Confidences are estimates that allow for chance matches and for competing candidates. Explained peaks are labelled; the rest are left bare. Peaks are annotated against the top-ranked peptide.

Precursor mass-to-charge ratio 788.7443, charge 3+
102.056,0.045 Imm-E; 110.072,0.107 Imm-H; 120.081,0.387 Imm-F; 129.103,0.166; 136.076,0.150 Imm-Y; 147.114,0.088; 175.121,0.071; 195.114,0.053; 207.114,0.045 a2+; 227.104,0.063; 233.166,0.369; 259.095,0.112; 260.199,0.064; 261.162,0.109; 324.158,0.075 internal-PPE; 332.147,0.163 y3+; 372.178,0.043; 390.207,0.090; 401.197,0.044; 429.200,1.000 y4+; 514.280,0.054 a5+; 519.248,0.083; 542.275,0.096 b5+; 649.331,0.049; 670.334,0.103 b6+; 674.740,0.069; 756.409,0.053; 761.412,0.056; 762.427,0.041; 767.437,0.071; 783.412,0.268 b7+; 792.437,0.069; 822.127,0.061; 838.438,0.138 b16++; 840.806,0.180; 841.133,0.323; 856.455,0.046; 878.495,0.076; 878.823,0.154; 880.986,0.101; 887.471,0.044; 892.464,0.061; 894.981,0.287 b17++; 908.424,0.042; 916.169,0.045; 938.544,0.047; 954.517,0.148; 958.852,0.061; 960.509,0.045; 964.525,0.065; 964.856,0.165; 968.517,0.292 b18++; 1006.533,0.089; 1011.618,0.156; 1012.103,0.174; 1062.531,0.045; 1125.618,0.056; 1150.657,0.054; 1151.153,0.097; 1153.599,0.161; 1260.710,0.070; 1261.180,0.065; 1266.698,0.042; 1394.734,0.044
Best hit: AYGHLQIPLPARDEGGLFPPES, probability 90%
Formula: C108H162N28O32
Monoisotopic mass: 2363.1910 Da
Precursor mass error: +8.5 ppm
Matched intensity: 42%
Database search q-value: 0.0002
Source protein: Holliday junction branch migration complex subunit RuvB (ruvB, A0A8S0X5I6)
Neutral mass: 2363.211 Da

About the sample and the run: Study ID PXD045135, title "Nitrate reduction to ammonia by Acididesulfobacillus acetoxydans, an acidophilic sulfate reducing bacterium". Derived from Acididesulfobacillus acetoxydans. Sample details: strain: DSM 29876; material: cells; medium: anoxic basal medium with glycerol and yeast extract; time: mid-exponential phase; treatment: nitrate as electron acceptor (20 mM nitrate). Cleavage enzyme: trypsin. Instrument used: Orbitrap Exploris 480. Fragmentation used: HCD.